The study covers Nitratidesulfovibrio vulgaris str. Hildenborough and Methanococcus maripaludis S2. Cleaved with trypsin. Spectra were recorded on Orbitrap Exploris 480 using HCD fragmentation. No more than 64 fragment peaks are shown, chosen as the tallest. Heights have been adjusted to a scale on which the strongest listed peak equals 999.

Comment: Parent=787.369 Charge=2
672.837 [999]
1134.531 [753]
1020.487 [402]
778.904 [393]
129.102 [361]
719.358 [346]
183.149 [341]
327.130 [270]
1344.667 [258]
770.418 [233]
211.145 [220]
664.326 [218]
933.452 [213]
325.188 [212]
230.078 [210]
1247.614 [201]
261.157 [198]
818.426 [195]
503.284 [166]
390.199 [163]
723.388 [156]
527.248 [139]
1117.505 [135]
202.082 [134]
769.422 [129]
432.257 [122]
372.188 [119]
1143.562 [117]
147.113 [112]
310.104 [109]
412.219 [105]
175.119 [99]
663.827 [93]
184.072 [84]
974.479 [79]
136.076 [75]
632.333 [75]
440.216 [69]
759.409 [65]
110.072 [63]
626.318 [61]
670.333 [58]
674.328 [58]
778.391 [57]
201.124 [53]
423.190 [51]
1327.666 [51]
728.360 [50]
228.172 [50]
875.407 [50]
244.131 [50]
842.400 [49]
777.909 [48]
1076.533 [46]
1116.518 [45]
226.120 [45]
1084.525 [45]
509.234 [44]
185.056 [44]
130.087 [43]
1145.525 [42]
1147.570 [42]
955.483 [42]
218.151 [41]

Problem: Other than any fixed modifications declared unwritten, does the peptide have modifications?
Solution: None.

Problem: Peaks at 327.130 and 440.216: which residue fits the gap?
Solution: Observed 113.086, residue mass 113.084, matched to leucine or isoleucine (L/I).

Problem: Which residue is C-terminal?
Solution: K, that is, lysine.

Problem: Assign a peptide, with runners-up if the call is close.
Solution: NDPLNSDVSEIENK
Confidence: 0.90

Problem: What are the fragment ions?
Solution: 129.102: y1-H2O | 130.087: y1-NH3 | 147.113: y1 | 183.149: internal-PL-CO | 202.082: a2 | 211.145: internal-PL | 230.078: b2 | 244.131: y2-NH3 | 261.157: y2 | 310.104: b3-NH3 | 325.188: internal-PLN | 327.130: b3 | 372.188: y3-H2O | 390.199: y3 | 412.219: a4 | 423.190: b4-NH3 | 440.216: b4 | 503.284: y4 | 527.248: internal-PLNSD | 626.318: internal-PLNSDV | 663.827: y12-H2O^2 | 664.326: y12-NH3^2 | 672.837: y12^2 | 719.358: y6 | 818.426: y7 | 933.452: y8 | 1020.487: y9 | 1116.518: y10-H2O | 1117.505: y10-NH3 | 1134.531: y10 | 1247.614: y11 | 1344.667: y12

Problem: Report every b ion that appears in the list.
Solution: b2, b3 and b4.

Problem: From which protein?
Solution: Polyamine aminopropyltransferase (speE, Q6LWX0, Methanococcus maripaludis), residues 240 to 253.

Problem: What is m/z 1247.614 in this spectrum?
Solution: m/z 1247.614, ion y11, the last 11 residues (LNSDVSEIENK), charge 1+.

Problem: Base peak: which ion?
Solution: The signal at m/z 672.837 corresponds to y12^2, namely the last 12 residues (PLNSDVSEIENK), charge 2+.